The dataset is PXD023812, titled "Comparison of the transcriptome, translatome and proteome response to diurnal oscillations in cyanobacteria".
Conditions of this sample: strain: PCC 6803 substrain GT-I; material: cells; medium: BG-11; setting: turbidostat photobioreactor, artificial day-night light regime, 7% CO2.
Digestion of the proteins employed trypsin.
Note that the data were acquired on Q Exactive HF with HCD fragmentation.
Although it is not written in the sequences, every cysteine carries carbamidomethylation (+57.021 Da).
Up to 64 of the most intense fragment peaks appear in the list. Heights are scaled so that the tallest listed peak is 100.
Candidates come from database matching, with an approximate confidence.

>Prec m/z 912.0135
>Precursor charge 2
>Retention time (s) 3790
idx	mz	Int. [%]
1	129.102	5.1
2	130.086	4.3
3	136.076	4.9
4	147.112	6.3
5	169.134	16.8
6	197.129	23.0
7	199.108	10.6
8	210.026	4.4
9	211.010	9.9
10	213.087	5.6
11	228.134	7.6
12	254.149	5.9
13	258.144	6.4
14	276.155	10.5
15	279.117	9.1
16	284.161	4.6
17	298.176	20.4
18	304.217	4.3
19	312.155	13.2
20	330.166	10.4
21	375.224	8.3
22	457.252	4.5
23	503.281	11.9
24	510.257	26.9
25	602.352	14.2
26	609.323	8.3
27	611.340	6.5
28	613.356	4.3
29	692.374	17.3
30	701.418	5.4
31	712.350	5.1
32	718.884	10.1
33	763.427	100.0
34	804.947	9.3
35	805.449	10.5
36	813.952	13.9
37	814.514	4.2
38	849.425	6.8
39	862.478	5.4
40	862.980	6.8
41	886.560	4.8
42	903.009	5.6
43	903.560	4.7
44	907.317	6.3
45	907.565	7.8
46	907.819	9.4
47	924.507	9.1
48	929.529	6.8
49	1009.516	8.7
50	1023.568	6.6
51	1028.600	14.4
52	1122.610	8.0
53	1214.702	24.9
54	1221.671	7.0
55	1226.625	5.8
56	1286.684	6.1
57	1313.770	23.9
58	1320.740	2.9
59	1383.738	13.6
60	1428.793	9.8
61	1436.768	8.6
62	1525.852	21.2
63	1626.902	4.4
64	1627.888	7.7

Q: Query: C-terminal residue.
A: Residue: lysine (K).

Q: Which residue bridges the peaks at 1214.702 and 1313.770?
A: The separation is 99.068, consistent with valine (V) at residue mass 99.068.

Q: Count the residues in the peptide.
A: 17 residues.

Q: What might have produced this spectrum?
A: VPTPN(+0.98)VSVVDLVVQVEK 99%

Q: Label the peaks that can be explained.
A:
129.10  y1-H2O
130.09  y1-NH3
147.11  y1
169.13  a2
197.13  b2
199.11  int(PT)
213.09  int(PN(+0.98))
228.13  int(VQ)
258.14  y2-H2O
276.16  y2
298.18  b3
312.16  int(PN(+0.98)V)
375.22  y3
503.28  y4
510.26  b5
602.35  y5
609.32  b6
701.42  y6
763.43  y14²⁺
804.95  y15-H2O²⁺
805.45  y15-H2O²⁺ iso1
813.95  y15²⁺
862.48  y16²⁺
862.98  y16²⁺ iso1
903.01  prec-H2O²⁺
929.53  y8
1009.52  b10
1028.60  y9
1122.61  b11
1214.70  y11
1221.67  b12
1313.77  y12
1320.74  b13
1428.79  y13
1525.85  y14
1626.90  y15